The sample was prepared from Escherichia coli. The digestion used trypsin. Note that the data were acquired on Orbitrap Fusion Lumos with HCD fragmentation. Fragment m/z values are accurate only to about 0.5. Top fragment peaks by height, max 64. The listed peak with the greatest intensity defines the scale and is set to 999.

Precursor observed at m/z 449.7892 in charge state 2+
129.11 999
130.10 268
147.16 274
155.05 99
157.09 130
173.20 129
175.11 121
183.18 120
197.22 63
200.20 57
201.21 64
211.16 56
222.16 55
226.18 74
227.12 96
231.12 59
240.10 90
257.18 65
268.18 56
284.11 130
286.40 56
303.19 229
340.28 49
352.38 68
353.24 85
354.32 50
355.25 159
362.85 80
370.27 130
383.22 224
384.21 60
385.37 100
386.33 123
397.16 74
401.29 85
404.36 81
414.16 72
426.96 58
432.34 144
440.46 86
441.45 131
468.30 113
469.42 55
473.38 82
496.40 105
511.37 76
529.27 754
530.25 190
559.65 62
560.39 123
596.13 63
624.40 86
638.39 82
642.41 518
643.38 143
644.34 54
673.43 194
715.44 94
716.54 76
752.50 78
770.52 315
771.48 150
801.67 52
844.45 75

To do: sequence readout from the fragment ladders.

Neutral mass 897.564 Da (precursor m/z 449.7892, 2+).

y-ion series, C-terminus onward, starting at 19.018 (water plus a proton):
y1 147.16: +128.14 = K/Q
y ion 303.19: +156.03 = possibly R, or G + V (order not shown)
y ion 432.34: +129.15 = E
y ion 529.27: +96.93 = P
y ion 642.41: +113.14 = L/I
y ion 770.52: +128.11 = K/Q
Last y ion to MH+: 128.05 = K/Q

Stepping through the b ions from the N-terminus, beginning from a proton (1.007):
b2 257.18: +256.17 = a gap consistent with K/Q + K/Q
b3 370.27: +113.09 = L/I

Result: (K/Q)(K/Q)LPE(156.03 Da)(K/Q), incomplete where a mass is shown. I and L are not distinguished.

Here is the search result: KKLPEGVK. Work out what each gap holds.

Gap 156.03 -> GV (156.090)
Peptide mass: 897.565 Da (calculated).

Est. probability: 99%
Annotated peaks:
y1 +K: 147.16
y3 +GV: 303.19
y4 +E: 432.34
y5 +P: 529.27
y6 +L: 642.41
y7 +K: 770.52
b2 +KK: 257.18
b3 +L: 370.27
y1-H2O: 129.11
y4-H2O: 414.16
y5-H2O: 511.37
y6-H2O: 624.40
b2-NH3: 240.10
b3-H2O: 352.38
b3-NH3: 353.24
y5 isotope: 530.25
y6 isotope: 643.38
y7 isotope: 771.48